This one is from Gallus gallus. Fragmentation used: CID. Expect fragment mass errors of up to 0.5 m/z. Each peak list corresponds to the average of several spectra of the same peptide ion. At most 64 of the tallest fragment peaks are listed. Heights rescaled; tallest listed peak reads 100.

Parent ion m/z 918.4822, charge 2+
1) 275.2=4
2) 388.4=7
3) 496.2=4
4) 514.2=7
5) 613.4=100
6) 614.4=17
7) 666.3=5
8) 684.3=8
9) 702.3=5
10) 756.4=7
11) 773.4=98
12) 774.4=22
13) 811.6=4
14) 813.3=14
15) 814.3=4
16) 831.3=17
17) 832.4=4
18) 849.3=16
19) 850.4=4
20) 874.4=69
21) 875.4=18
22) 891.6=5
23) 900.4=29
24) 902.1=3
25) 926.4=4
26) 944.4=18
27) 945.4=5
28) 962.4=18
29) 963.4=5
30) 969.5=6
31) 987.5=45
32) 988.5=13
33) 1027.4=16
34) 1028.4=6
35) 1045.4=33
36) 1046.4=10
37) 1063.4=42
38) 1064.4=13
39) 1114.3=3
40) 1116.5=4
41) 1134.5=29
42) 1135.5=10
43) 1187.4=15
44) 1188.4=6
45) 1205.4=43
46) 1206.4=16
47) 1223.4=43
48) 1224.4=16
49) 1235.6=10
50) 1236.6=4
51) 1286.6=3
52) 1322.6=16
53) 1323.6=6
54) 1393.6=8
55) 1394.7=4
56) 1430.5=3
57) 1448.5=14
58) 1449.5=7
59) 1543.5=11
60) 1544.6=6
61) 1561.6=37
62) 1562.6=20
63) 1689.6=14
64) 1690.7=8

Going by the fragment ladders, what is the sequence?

Precursor m/z = 918.4822, charge = 2+, neutral mass = 1834.950 Da.

Here is the y series, read from the C-terminus and starting from water plus a proton (19.018):
y2 275.2: +256.2 = possibly K/Q + K/Q
y3 388.4: +113.2 = L/I
y5 613.4: +225.0 = a gap, perhaps K/Q + P
y 773.4: +160.0 = a gap, perhaps C + G
y 874.4: +101.0 = T
y 987.5: +113.1 = L/I
y 1134.5: +147.0 = F
y 1235.6: +101.1 = T
y 1322.6: +87.0 = S
y 1393.6: +71.0 = A
MH+ minus the last y ion: 442.4 = a stretch of undetermined residues

Here is the b series, read from the N-terminus and starting from a proton (1.007):
b 514.2: +513.2 = a stretch of undetermined residues
b 702.3: +188.1 = a gap, perhaps G + M, or S + T
b 849.3: +147.0 = F
b 962.4: +113.1 = L/I
b 1063.4: +101.0 = T
b 1223.4: +160.0 = a gap, perhaps C + G
b 1448.5: +225.1 = a gap, perhaps K/Q + P
b 1561.6: +113.1 = L/I
b 1689.6: +128.0 = K/Q
Delta mass, final b ion to full peptide (MH+ minus water): 128.3 = K/Q

Reading, N- to C-terminus: <gap 442.4>ASTFLT<gap 160.0><gap 225.1>L(K/Q)(K/Q) (unresolved stretches are given as masses). Mass does not tell L from I, so L stands for either.

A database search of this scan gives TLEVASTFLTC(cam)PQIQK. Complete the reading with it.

442.4 = TLEV (calculated 442.243)
160.0 = C(cam) (calculated 160.031)
225.1 = PQ (calculated 225.111)
The peptide's calculated mass is 1834.950 Da.

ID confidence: 0.99
Peak labels: y2 at 275.2 | y3 at 388.4 | b5-H2O at 496.2 | b5 at 514.2 | y5 at 613.4 | y5 13C at 614.4 | b7-H2O at 684.3 | b7 at 702.3 | y6-NH3 at 756.4 | y6 at 773.4 | y6 13C at 774.4 | y14++ at 811.6 | b8-H2O at 831.3 | b8-H2O 13C at 832.4 | b8 at 849.3 | b8 13C at 850.4 | y7 at 874.4 | y7 13C at 875.4 | b9-H2O at 944.4 | b9-H2O 13C at 945.4 | b9 at 962.4 | b9 13C at 963.4 | y8-H2O at 969.5 | y8 at 987.5 | y8 13C at 988.5 | b10-H2O at 1045.4 | b10-H2O 13C at 1046.4 | b10 at 1063.4 | b10 13C at 1064.4 | y9-H2O at 1116.5 | y9 at 1134.5 | y9 13C at 1135.5 | b11-H2O at 1205.4 | b11-H2O 13C at 1206.4 | b11 at 1223.4 | b11 13C at 1224.4 | y10 at 1235.6 | y10 13C at 1236.6 | y11 at 1322.6 | y11 13C at 1323.6 | y12 at 1393.6 | y12 13C at 1394.7 | b13-H2O at 1430.5 | b13 at 1448.5 | b13 13C at 1449.5 | b14-H2O at 1543.5 | b14 at 1561.6 | b14 13C at 1562.6 | b15 at 1689.6 | b15 13C at 1690.7